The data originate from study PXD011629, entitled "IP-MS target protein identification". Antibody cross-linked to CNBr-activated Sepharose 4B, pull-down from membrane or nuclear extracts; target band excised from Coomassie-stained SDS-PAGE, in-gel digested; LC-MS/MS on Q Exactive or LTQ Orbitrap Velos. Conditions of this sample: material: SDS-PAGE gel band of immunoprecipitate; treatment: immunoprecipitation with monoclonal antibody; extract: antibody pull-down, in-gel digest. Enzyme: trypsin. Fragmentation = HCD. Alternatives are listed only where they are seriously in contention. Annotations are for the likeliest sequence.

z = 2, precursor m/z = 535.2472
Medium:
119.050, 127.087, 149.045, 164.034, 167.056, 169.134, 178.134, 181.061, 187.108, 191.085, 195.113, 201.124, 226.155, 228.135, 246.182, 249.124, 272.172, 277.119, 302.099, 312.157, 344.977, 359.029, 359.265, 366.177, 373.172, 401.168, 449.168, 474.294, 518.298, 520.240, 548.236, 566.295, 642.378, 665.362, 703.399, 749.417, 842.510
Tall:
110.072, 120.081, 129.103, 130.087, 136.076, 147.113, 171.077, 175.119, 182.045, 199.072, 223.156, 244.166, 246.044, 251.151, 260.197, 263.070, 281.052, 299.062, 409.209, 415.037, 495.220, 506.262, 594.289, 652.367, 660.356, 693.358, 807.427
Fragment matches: 129.103 = y1-H2O; 120.081 = Imm-F; 147.113 = y1; 807.427 = y7; 260.197 = y2; 130.087 = y1-NH3; 660.356 = y6; 263.070 = b2; 199.072 = b2-CH4SO; 449.168 = int. FGED; 474.294 = y4; 302.099 = int. GED; 359.265 = y3; 401.168 = int. GEDV
Candidate: DM[+15.9949]FGEDVLK
Confidence: confident
Formula: C46H72N10O17S
Mass error: +0.1 ppm
Intensity explained: 29%
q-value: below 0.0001
Source protein: GTPase IMAP family member 1 (GIMAP1, Q8WWP7)
Protein positions: 137-145
Organism: Homo sapiens
Observed mass: 1068.480 Da
Looks chimeric with: HIDEVVYPPPVDPK (3+), giving 244.166 = y2; 251.151 = b2; 366.177 = b3; 495.220 = b4; 594.289 = b5; 652.367 = y6; 693.358 = b6; 749.417 = y7